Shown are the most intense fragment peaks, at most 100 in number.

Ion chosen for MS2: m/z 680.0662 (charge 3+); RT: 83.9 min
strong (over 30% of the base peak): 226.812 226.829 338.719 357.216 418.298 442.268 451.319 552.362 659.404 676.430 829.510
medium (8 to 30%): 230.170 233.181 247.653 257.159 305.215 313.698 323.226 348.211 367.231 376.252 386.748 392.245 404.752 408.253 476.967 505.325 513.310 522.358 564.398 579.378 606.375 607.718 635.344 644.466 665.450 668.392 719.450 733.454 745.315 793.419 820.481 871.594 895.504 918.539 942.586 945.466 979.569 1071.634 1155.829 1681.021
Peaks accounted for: 451.319 -> y1 +K[TMTpro], 552.362 -> y2 +T, 665.450 -> y3 +L, 895.504 -> y5 +DD, 376.252 -> b1 +[TMTpro]-A, 513.310 -> b2 +H, 257.159 -> b2++, 313.698 -> b3++ +L, 357.216 -> b4++ +S, 442.268 -> b6++ +IG, 348.211 -> b4-H2O++, 404.752 -> b5-H2O++, 305.215 -> intact tag
Interpretation: [TMTpro]-AHLSIGLFDDLTK[TMTpro]
ID confidence: almost certain, 99%
Mods: a TMTpro tag on the N-terminus and a TMTpro tag on K13; Formula: C81[13C]14H154N18[15N]4O26; Intensity explained: 32%; From protein: histidine kinase (pilS, Q6MMW1); Position in protein: 282-294; Order not shown by the fragments: I5-G6, L7-F8

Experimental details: This one is from Bdellovibrio bacteriovorus HD100. Sample conditions: strain: HD100 and K-12 MG1655; material: cell pellet; genotype: wild type; medium: Ca/HEPES buffer. Digested with trypsin. Data were collected on Orbitrap Fusion Lumos.